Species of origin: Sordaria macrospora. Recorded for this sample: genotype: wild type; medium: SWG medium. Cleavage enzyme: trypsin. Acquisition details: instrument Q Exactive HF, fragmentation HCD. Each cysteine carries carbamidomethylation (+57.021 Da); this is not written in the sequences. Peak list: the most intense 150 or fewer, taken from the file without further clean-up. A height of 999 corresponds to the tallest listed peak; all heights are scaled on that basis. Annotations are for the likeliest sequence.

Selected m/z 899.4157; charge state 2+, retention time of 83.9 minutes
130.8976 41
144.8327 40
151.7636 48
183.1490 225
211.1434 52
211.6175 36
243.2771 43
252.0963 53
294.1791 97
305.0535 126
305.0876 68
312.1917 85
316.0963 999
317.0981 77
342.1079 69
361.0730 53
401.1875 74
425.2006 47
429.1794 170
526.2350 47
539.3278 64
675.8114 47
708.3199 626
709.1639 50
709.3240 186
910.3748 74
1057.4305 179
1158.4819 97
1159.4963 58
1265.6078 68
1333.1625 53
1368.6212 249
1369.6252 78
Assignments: y3 at 425.2006; y6 at 708.3199; y8 at 910.3748; y9 at 1057.4305; y10 at 1158.4819; y12 at 1368.6212; y12-H2O++ at 675.8114; int PLT-H2O at 294.1791; int PLT at 312.1917; y6 isotope at 709.3240; y12 isotope at 1369.6252
Sequences that fit:
  QGMLPLTFSDPADYDK: 90%
PTMs: none | Elemental formula: C80H120N18O27S | Bond coverage: 6 of 15 | From protein: Aconitate hydratase, mitochondrial (SMACR_03518, A0A8S9A201) | Residues: 669-684 | Species: Sordaria macrospora | Neutral mass: 1796.817 Da